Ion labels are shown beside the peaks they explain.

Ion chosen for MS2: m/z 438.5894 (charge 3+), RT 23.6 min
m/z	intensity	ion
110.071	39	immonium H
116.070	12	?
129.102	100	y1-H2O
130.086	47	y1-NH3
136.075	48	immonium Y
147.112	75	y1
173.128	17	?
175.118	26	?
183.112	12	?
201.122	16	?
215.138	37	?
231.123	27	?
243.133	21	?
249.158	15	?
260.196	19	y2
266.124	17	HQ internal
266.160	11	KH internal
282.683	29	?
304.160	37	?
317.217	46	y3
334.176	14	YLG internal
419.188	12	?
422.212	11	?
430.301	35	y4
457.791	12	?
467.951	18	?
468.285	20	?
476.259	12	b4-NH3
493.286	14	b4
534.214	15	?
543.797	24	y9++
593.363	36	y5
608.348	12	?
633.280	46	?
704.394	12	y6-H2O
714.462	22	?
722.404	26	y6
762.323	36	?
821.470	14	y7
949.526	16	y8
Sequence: VKHQVEYLGLK - firm, 99%
PTMs: none
Formula: C61H100N16O16
Calculated mass: 1312.7503 Da
Precursor error: -3.0 ppm
Matched intensity: 57%
Stretches of unproven order: V1-K2

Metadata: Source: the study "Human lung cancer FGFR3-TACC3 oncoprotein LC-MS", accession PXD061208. Sample: Homo sapiens. Sample conditions: strain: A549; material: cell lysate immunoprecipitate; genotype: FGFR3 overexpression; extract: anti-FLAG immunoprecipitation. Proteolytic enzyme: trypsin. Which instrument and fragmentation? Orbitrap Exploris 480 and HCD.